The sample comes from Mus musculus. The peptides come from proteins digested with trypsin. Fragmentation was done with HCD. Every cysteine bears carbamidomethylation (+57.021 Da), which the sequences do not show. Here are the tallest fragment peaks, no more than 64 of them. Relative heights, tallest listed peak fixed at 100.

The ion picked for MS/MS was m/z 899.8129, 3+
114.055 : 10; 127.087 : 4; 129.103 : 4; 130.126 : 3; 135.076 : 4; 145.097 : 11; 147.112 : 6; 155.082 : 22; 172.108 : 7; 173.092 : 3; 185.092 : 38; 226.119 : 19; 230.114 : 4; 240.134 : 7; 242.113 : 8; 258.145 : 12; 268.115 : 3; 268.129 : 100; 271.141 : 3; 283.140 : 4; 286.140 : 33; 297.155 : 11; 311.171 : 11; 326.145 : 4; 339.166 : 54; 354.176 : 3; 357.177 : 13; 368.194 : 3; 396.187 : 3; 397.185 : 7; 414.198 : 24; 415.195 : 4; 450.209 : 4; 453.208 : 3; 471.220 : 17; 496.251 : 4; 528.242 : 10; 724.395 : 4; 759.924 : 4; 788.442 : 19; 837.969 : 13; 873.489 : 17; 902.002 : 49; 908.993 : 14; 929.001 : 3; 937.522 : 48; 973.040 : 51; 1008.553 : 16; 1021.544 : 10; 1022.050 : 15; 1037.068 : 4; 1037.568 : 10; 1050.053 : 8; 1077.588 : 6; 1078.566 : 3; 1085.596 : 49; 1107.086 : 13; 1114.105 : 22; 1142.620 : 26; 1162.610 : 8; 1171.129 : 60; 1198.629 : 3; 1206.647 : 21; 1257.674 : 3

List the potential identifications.
[+42.0106]-AATAGGGPGAAAGAVGAGGAAAASGLAVYRRK
Estimated probability: 99%

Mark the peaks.
114.055	b1
127.087	GP-28 internal
129.103	y1-18
145.097	AT-28 internal
147.112	y1
155.082	GP internal
173.092	AT internal
185.092	b2
226.119	PGA internal
230.114	TAG internal
258.145	a3
268.129	b3-18
271.141	GAAA internal
283.140	GPGA internal
286.140	b3
297.155	PGAA internal
339.166	b4-18
357.177	b4
368.194	PGAAA internal
396.187	b5-18
414.198	b5
453.208	b6-18
471.220	b6
528.242	b7
759.924	y16(2+)
788.442	y17(2+)
837.969	y18(2+)
873.489	y19(2+)
902.002	y20(2+)
929.001	y21-17(2+)
937.522	y21(2+)
973.040	y22(2+)
1008.553	y23(2+)
1037.068	y24(2+)
1085.596	y25(2+)
1114.105	y26(2+)
1142.620	y27(2+)
1162.610	y28-17(2+)
1171.129	y28(2+)
1206.647	y29(2+)

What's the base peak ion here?
The m/z 268.129 peak is b3-18, meaning the first 3 residues (AAT), charge 1+ after loss of water.

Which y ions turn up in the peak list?
y1, y16, y17, y18, y19, y20, y21, y22, y23, y24, y25, y26, y27, y28 and y29.

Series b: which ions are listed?
b1, b2, b3, b4, b5, b6 and b7.